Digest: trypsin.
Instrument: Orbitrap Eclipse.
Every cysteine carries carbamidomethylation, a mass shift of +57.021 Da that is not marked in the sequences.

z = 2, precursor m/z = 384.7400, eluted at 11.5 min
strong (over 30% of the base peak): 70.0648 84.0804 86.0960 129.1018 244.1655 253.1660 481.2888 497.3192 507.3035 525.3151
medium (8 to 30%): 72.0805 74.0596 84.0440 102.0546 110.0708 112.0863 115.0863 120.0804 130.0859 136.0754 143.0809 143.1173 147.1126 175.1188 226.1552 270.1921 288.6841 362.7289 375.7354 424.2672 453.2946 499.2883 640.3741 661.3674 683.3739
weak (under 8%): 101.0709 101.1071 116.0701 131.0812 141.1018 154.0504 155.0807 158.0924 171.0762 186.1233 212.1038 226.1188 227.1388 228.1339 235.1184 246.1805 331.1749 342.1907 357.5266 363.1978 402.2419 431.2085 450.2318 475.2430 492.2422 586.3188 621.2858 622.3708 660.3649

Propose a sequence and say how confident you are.
IRPGTPK
Confidence in the match: confident

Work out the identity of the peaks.
70.06 (Imm-P), 74.06 (Imm-T), 84.08 (Imm-K-NH3), 86.10 (Imm-L/I), 101.11 (Imm-K), 112.09 (Imm-R-NH3), 129.10 (y1-H2O), 130.09 (y1-NH3), 147.11 (y1), 155.08 (internal PG), 226.16 (y2-H2O), 227.14 (y2-NH3), 244.17 (y2), 253.17 (b2-NH3), 270.19 (b2), 375.74 (prec-H2O++), 424.27 (b4), 497.32 (a5), 499.29 (y5), 507.30 (b5-H2O), 525.32 (b5), 622.37 (b6)

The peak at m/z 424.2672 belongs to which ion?
Ion b4 is the peak at m/z 424.2672: the first 4 residues (IRPG), charge 1+.

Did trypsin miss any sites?
No missed cleavages.

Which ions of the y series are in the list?
y1, y2 and y5.

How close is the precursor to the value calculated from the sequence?
m/z calculated: 384.7400. Resulting error: +0.1 ppm.